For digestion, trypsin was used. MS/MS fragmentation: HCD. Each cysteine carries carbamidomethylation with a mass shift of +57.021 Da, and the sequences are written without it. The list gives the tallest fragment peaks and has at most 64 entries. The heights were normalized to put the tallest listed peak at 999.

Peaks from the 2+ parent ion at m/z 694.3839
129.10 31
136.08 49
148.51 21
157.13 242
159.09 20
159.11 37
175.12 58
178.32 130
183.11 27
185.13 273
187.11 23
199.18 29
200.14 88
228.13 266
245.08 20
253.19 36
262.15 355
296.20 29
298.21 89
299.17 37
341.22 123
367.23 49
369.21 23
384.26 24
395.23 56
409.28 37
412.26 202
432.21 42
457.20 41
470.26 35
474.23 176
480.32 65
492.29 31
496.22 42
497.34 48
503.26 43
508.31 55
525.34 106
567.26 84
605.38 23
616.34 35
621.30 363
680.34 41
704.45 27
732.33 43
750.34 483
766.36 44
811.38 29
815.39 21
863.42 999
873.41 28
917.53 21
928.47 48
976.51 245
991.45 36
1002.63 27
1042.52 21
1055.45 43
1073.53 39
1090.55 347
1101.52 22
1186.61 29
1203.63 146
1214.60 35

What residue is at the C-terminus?
R, arginine.

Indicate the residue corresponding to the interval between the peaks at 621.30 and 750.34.
The separation is 129.04, consistent with glutamate (E) at residue mass 129.04.

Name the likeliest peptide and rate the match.
AILNILEFPDSR
Estimated probability: 99%
Next best: none close

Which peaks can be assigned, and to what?
157.13 = a2, 175.12 = y1, 185.13 = b2, 200.14 = LN-CO internal, 228.13 = LN internal, 262.15 = y2, 298.21 = b3, 341.22 = ILN internal, 384.26 = a4, 395.23 = b4-NH3, 412.26 = b4, 432.21 = y7++, 457.20 = y4-NH3, 470.26 = NILE internal, 474.23 = y4, 497.34 = a5, 508.31 = b5-NH3, 525.34 = b5, 621.30 = y5, 732.33 = y6-H2O, 750.34 = y6, 863.42 = y7, 976.51 = y8, 1073.53 = y9-NH3, 1090.55 = y9, 1186.61 = y10-NH3, 1203.63 = y10